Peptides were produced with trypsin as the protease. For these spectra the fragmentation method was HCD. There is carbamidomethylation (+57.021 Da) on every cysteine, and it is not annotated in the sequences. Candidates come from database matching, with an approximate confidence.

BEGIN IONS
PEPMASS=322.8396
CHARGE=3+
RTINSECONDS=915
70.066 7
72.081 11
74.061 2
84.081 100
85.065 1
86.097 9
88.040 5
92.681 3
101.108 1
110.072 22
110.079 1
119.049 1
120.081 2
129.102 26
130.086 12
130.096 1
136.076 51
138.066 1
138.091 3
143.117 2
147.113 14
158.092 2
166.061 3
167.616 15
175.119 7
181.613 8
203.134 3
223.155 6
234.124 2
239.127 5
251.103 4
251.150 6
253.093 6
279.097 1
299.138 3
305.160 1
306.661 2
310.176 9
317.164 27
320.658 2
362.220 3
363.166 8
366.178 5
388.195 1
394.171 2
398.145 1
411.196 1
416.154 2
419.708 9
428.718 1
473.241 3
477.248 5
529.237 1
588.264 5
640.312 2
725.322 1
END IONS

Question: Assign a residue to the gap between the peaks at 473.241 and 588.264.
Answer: The difference is 115.023, which corresponds to aspartate (D), residue mass 115.027.

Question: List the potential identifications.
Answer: KLHDYYK [very high, 99%]

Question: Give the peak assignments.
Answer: {"y1": 147.113, "y1++": 74.061, "y2": 310.176, "y3": 473.241, "y4": 588.264, "y5": 725.322, "y5++": 363.166, "y6++": 419.708, "y1-H2O": 129.102, "y1-NH3": 130.086, "y6-NH3++": 411.196, "b3-NH3": 362.220, "b3-NH3++": 181.613, "b4-NH3": 477.248, "b4-NH3++": 239.127, "b5-NH3": 640.312, "b5-NH3++": 320.658, "a1": 101.108, "prec-NH3+++": 317.164, "LH-CO internal": 223.155, "DY-CO internal": 251.103, "LH internal": 251.150, "HD internal": 253.093, "DY internal": 279.097, "LHD internal": 366.178, "HDY internal": 416.154, "LHDY internal": 529.237, "K-NH3 immonium": 84.081, "L/I immonium": 86.097, "D immonium": 88.040, "H immonium": 110.072, "Y immonium": 136.076}

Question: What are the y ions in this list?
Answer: y1, y2, y3, y4, y5 and y6.

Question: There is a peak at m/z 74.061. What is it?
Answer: Peak m/z 74.061 -> y1++: the last residue (K), charge 2+.